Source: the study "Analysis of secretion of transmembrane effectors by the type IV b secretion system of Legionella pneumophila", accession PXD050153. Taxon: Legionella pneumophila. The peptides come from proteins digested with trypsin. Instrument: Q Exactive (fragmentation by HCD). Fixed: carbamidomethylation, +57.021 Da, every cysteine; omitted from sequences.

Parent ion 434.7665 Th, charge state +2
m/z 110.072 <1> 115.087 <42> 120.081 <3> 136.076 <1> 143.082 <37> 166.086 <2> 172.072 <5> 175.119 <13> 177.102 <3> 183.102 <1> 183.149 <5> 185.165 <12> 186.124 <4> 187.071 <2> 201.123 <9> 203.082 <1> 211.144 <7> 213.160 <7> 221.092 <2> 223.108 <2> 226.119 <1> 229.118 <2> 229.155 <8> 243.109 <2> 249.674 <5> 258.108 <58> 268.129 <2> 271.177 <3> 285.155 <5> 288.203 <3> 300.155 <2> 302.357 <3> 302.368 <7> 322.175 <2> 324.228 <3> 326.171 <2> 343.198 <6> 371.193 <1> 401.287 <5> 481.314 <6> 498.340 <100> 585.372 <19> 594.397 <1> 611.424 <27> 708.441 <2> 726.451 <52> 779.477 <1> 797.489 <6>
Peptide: AADLPLIR
Confidence: 0.99
Other candidates: n/a
Modified residues: none | Monoisotopic mass: 867.5178 Da | Error: +0.7 ppm | Share of listed intensity explained: 81% | Source protein: Protein-export membrane protein SecF (secF, A0A2S6EXV4) | Protein positions: 58-65 | Observed mass: 867.518 Da | Order not shown by the fragments: none
Assignments: 498.340 is y4, 258.108 is b3, 726.451 is y6, 115.087 is a2, 143.082 is b2, 611.424 is y5, 175.119 is y1, 201.123 is internal DL-CO, 211.144 is internal LP, 343.198 is a4, 481.314 is y4-NH3, 797.489 is y7, 249.674 is y4²⁺, 401.287 is y3, 183.149 is internal LP-CO, 324.228 is internal LPL, 271.177 is y2-NH3, 288.203 is y2, 187.071 is internal AD, 708.441 is y6-H2O, 229.118 is internal DL, 326.171 is internal DLP, 300.155 is internal ADL, 779.477 is y7-H2O, 371.193 is b4, 594.397 is y5-NH3